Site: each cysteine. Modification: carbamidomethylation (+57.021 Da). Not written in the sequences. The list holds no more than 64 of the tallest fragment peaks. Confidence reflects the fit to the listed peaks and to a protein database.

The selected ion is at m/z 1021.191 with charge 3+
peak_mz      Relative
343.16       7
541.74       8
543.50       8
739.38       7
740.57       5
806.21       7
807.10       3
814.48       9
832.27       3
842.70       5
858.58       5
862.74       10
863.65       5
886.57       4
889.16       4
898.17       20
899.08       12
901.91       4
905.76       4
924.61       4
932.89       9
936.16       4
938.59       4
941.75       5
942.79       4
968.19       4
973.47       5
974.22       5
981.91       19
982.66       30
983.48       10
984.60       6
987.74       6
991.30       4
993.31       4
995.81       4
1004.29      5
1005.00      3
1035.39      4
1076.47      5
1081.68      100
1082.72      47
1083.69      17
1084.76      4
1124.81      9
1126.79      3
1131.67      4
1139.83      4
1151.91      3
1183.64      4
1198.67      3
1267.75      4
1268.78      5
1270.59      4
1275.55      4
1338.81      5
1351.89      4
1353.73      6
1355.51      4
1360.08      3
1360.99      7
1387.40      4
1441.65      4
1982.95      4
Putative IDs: {"SM[Oxidation]M[Oxidation]PDSNNIAFLSGLIASVPGISALISAPR": "tentative, 45%", "SM[Oxidation]M[Oxidation]PDSNNLAFLSGLIASVPGISALISAPR": "tentative, 45%"}
Labelled peaks for the first candidate:
- 343.16: y3
- 541.74: y11^2
- 543.50: y5
- 814.48: y8
- 862.74: b16^2
- 898.17: b17^2
- 932.89: b18-H2O^2 or b18-NH3^2
- 981.91: b19-H2O^2
- 1076.47: b10-NH3
- 1081.68: y11
- 1082.72: y11 M+1
- 1124.81: b22^2
- 1267.75: y13
- 1338.81: y14
- 1353.73: b12

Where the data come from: Peptides were generated by digestion with trypsin. The mass spectrometer was LTQ Orbitrap Velos. The fragment scans are low resolution (about ±0.5 m/z).